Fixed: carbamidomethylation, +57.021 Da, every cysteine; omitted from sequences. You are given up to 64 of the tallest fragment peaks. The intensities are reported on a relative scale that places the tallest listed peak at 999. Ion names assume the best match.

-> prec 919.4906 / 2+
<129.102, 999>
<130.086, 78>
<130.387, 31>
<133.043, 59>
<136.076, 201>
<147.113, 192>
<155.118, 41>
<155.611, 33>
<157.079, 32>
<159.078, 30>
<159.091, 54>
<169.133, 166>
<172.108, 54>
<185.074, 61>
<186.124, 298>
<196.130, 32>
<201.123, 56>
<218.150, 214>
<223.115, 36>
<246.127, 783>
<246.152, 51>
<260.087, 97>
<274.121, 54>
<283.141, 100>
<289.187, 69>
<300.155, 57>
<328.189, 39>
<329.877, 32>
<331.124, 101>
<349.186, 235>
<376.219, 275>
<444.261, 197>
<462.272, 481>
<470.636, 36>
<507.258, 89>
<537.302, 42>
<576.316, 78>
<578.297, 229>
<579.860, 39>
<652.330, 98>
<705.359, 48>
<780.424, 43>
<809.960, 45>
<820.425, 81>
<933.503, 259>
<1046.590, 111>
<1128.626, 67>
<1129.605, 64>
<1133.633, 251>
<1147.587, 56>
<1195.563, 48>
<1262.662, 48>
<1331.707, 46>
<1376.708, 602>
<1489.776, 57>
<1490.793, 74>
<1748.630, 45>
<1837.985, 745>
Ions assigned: 147.113 (y1), 218.150 (y2), 289.187 (y3), 376.219 (y4), 507.258 (y5), 578.297 (y6), 820.425 (y8), 933.503 (y9), 1046.590 (y10), 1133.633 (y11), 1262.662 (y12), 1376.708 (y13), 1489.776 (y14), 349.186 (b3), 462.272 (b4), 576.316 (b5), 705.359 (b6), 1147.587 (b10), 1331.707 (b12), 129.102 (y1-H2O), 130.086 (y1-NH3), 201.123 (y2-NH3), 444.261 (b4-H2O), 1129.605 (b10-H2O), 159.078 (internal-SA), 186.124 (internal-GK), 331.124 (internal-NES), 136.076 (immonium Y)
Proposed peptides:
* YGKLNESIIEIAMSAAK, probability 99%
Modifications: none
Calculated mass: 1836.9655 Da
Error: +0.6 ppm
Intensity explained: 64%
Backbone bonds with an ion: 14 of 16
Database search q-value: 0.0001
Protein match: Acetoacetyl-CoA thiolase (NVIE_020330, A0A060HM92)
Location: 15-31
Species: Nitrososphaera viennensis
Precursor neutral mass: 1836.967 Da
Order taken from the database: Y1-K3

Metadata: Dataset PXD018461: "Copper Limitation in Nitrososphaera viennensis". Biological source: Nitrososphaera viennensis EN76. The sample: strain: EN76; material: cells; treatment: copper limitation (TETA chelator); time: 13 days; extract: TRIzol protein extract. The sample was digested using trypsin. Which instrument? Q Exactive Plus. The peak lists were processed by MaxQuant, which moves fragments of known charge to their 1+ m/z.